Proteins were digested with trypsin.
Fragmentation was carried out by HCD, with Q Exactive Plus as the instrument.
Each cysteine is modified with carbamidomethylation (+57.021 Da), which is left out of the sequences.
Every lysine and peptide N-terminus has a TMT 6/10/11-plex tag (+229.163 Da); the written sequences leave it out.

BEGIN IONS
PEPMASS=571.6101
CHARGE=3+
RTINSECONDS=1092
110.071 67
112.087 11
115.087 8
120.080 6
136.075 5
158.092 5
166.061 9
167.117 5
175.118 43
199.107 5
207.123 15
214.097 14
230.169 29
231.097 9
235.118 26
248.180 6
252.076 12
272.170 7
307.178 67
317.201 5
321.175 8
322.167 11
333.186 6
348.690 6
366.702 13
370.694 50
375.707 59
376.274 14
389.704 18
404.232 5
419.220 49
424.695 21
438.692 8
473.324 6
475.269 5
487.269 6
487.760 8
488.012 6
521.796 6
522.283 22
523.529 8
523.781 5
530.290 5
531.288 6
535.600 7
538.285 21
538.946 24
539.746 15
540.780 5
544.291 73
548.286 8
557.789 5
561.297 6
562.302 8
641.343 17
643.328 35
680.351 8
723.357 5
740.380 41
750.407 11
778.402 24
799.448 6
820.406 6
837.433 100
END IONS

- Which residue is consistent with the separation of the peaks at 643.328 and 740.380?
  Subtraction gives 97.052, which matches the residue mass of proline (P) (97.053).

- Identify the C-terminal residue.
  Arginine, R.

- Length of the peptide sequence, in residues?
  Residues: 13.

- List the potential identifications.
  SSAS[Phospho]PHPPPFSHR (confident)

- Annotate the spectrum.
  110.07 is imm H | 112.09 is imm R-NH3 | 120.08 is imm F | 158.09 is y1-NH3 | 175.12 is y1 | 207.12 is int(PH-CO) | 230.17 is intact tag | 235.12 is int(PH) | 317.20 is b1 | 322.17 is y5++ | 370.69 is y6++ | 389.70 is b6-H3PO4++ | 404.23 is b2 | 419.22 is y7++ | 438.69 is b6++ | 475.27 is b3 | 538.95 is parent-H3PO4+++ | 544.29 is b4-H3PO4 | 641.34 is b5-H3PO4 | 643.33 is y5 | 723.36 is y6-NH3 | 740.38 is y6 | 778.40 is b6-H3PO4 | 820.41 is y7-NH3 | 837.43 is y7

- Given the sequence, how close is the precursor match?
  Referenced to the computed m/z of 571.6084, the error is +2.9 ppm.